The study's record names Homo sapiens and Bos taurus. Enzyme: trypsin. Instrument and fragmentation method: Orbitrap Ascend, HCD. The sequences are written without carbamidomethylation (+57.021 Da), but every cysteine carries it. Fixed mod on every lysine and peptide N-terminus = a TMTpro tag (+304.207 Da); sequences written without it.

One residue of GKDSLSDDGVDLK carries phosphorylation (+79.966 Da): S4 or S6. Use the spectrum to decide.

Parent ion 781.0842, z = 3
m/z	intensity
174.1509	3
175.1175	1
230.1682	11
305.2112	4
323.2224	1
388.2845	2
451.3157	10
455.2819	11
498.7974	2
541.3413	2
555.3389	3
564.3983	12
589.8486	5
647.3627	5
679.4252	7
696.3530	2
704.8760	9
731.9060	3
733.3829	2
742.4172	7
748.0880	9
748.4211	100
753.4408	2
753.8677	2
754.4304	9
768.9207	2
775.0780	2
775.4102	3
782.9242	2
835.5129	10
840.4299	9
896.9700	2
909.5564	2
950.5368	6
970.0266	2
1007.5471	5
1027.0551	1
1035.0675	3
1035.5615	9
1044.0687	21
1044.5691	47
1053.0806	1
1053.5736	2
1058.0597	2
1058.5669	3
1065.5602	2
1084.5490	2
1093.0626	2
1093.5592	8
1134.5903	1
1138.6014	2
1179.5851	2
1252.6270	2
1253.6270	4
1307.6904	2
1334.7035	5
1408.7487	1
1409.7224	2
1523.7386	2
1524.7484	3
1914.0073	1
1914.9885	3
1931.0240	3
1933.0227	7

Assigned site S6: GKDSLS[+79.9663]DDGVDLK. S6 fits b4^2+ at 498.7974 and b5^2+ at 555.3389; the alternative, S4, fails to.

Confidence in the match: 0.98
Ion assignments: 305.21 cleaved tag; 451.32 y1; 455.28 b3^2+; 498.80 b4^2+; 555.34 b5^2+; 564.40 y2; 589.85 b6-98^2+; 647.36 b7-98^2+; 679.43 y3; 696.35 b7^2+; 704.88 b8-98^2+; 733.38 b9-98^2+; 748.42 precursor-98^3+; 753.87 b8^2+; 775.08 precursor-18^3+; 775.41 precursor-17^3+; 782.92 b10-98^2+; 835.51 y5; 840.43 b11-98^2+; 896.97 b12-98^2+; 909.56 b3; 950.54 y6; 1065.56 y7; 1134.59 y8-98; 1334.70 y10-98; 1408.75 b8-98